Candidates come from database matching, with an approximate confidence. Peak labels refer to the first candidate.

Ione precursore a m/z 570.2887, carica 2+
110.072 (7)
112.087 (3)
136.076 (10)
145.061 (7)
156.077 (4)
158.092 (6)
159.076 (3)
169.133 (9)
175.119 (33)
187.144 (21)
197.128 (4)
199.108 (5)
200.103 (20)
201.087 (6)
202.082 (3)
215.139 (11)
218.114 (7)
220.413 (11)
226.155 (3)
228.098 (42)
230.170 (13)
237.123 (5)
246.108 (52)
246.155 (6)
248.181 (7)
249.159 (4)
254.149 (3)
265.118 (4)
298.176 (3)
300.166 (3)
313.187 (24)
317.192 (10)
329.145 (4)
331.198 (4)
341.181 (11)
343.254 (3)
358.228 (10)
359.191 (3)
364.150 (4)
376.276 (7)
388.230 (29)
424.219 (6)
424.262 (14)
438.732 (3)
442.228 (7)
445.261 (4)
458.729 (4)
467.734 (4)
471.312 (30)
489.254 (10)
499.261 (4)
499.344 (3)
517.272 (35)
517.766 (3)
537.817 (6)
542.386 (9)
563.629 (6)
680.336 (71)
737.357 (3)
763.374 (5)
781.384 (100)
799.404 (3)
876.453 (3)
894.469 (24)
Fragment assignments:
y1 +R	175.119
y2 +A	246.155
y3 +A	317.192
y4 +A	388.230
y5 +E	517.272
y6 +Y	680.336
y7 +T	781.384
y8 +L	894.469
b2 +SG	145.061
b3 +T	246.108
b4 +L	359.191
y1-17	158.092
y3-17	300.166
y5-18	499.261
y7-18	763.374
y8-18	876.453
y8-18^2	438.732
y9-18^2	489.254
y10-18^2	517.766
b3-18	228.098
b4-18	341.181
b5-18	442.228
a3	218.114
a4	331.198
internal-GT	159.076
internal-TL-28	187.144
internal-TL-18	197.128
internal-EA	201.087
internal-TL	215.139
internal-TY-28	237.123
internal-TY	265.118
internal-YEA	364.150
immonium R-17	112.087
immonium Y	136.076
Best hit: SGTLTYEAAAR 0.99
Modifications: none
Elemental formula: C48H78N14O18
Calculated mass: 1138.5619 Da
Intensity explained: 70%
Bonds covered: 9 of 10
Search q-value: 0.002
Measured neutral mass: 1138.563 Da
Residues the ladder does not order: S1-G2

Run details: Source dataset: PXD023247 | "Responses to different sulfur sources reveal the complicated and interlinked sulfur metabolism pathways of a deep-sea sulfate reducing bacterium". The biological material was derived from Oceanidesulfovibrio marinus. Digestion was done with trypsin. Measured on Q Exactive Plus (HCD).